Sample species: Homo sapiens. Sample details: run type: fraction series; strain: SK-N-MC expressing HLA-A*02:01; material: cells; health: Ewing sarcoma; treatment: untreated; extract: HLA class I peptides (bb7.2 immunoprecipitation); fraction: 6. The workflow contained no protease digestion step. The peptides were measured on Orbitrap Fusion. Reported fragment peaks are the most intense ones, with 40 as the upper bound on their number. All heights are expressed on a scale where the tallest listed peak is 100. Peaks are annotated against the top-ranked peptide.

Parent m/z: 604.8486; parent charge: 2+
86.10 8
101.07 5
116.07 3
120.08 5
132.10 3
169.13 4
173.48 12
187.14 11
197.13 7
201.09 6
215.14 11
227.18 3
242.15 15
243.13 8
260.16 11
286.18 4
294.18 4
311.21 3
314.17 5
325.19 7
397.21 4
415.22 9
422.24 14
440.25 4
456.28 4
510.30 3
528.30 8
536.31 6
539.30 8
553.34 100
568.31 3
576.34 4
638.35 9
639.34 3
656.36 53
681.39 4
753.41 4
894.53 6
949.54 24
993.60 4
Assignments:
mz,ion
132.10,y1
260.16,y2
456.28,y4
553.34,y5
681.39,y6
215.14,b2
286.18,b3
415.22,b4
528.30,b5
656.36,b6
753.41,b7
949.54,b9
242.15,y2-H2O
243.13,y2-NH3
536.31,y5-NH3
197.13,b2-H2O
397.21,b4-H2O
510.30,b5-H2O
638.35,b6-H2O
187.14,a2
201.09,internal AE
294.18,internal PPV
314.17,internal LAE
325.19,internal PVQ
422.24,internal QPPV
86.10,imm L/I
101.07,imm Q
Likeliest peptide: TLAELQPPVQL [99%]
PTMs: none
Monoisotopic mass: 1207.6812 Da
Matched intensity: 85%
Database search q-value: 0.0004